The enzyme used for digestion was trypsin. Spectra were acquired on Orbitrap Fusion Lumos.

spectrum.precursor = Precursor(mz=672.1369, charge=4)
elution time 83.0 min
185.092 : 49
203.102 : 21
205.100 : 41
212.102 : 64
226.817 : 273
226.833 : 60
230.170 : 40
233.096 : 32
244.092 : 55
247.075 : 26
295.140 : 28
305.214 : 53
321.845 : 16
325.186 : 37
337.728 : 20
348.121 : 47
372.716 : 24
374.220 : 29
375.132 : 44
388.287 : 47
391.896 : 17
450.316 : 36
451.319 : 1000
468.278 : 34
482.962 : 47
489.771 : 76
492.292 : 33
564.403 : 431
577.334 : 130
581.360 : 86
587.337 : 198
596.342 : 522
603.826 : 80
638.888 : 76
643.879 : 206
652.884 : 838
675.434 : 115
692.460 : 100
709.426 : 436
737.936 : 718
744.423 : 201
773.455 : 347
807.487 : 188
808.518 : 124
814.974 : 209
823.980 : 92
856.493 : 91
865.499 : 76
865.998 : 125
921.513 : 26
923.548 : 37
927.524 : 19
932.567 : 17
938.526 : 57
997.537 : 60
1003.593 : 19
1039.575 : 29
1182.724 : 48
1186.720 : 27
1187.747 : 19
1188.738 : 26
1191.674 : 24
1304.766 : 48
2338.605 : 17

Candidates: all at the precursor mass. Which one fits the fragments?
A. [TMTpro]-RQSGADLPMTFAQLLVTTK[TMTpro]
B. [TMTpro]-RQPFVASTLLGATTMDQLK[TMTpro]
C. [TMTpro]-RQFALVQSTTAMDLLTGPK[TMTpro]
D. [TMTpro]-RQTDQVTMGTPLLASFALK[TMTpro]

B. Compare the matched b and y ions: 1 for A, 17 for B, 2 for C and 2 for D.

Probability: 99%
Peak annotations:
451.319 y1
652.884 b9^2
737.936 b11^2
596.342 b8^2
709.426 b10^2
564.403 y2
773.455 b12^2
814.974 b13-H2O^2
643.879 b9-H2O^2
587.337 b8-H2O^2
807.487 y4
865.998 b14-NH3^2
675.434 y3-NH3
692.460 y3
823.980 b13^2
865.499 b14-H2O^2
997.537 b16^2
938.526 y5
244.092 internal-DQ
305.214 tag ion
185.092 internal-TT-H2O
1304.766 b9
348.121 internal-TMD
375.132 internal-MDQ
205.100 internal-TM-CO
233.096 internal-TM
1039.575 y6
247.075 internal-MD
1191.674 b8
203.102 internal-TT
1003.593 b6
932.567 b5